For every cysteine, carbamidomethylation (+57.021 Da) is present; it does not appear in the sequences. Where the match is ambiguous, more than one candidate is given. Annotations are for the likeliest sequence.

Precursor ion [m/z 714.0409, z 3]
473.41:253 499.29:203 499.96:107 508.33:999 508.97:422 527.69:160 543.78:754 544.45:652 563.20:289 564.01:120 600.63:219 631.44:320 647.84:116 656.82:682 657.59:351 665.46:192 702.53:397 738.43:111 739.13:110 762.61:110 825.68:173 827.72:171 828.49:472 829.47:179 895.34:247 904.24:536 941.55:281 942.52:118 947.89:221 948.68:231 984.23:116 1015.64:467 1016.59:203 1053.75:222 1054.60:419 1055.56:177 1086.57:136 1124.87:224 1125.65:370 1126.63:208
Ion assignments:
| m/z | ion |
|---|---|
| 473.41 | y4 |
| 508.33 | y10^2 |
| 543.78 | y11^2 |
| 544.45 | y5 |
| 600.63 | y12^2 |
| 631.44 | y6 |
| 656.82 | y13^2 |
| 665.46 | b6 |
| 702.53 | y7 |
| 738.43 | y14^2 |
| 825.68 | b16-H2O^2 |
| 828.49 | b7 |
| 829.47 | b7 iso1 |
| 904.24 | y17^2 |
| 941.55 | b8 |
| 942.52 | b8 iso1 |
| 1015.64 | y10 |
| 1016.59 | y10 iso1 |
| 1054.60 | b9 |
| 1055.56 | b9 iso1 |
| 1086.57 | y11 |
| 1125.65 | b10 |
| 1126.63 | b10 iso1 |
Best match: YGLPAYYIIAPSEASANLAR (0.99)
Molecular formula: C99H150N24O29; Share of listed intensity explained: 71%; Backbone bonds with an ion: 10 of 19; Neutral mass: 2139.101 Da; Residues the ladder does not order: Y1-L3, P4-Y6, P11-E13, N17-R20

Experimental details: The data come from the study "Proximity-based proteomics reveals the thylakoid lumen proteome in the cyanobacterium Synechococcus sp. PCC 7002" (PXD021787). Species listed for the study: Synechococcus sp. and Picosynechococcus sp. PCC 7002. The sample: strain: PCC 7002; material: cells; medium: A+ medium, 37 °C, continuous light; treatment: biotin-phenol 2.5 mM 30 min then H2O2 10 mM 1 min (APEX2 labelling); extract: streptavidin enrichment of biotinylated proteins, on-bead trypsin digest. Protein cleavage by trypsin. The mass spectrometer used for acquisition was Q Exactive HF-X. Fragment m/z values are accurate only to about 0.5.